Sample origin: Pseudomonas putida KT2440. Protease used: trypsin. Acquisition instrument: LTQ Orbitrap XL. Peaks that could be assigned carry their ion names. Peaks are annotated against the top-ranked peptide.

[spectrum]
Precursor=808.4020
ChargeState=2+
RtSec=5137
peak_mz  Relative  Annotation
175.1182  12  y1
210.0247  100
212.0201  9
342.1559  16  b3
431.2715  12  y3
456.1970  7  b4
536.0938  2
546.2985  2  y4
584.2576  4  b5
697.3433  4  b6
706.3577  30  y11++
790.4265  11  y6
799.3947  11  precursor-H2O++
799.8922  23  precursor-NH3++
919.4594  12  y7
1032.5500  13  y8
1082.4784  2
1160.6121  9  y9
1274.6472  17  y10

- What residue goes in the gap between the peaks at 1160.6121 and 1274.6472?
  The gap comes to 114.0351. The residue that fits is asparagine (N), residue mass 114.0429.

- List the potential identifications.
    FGHNQLELMDQKR (prob. 99%)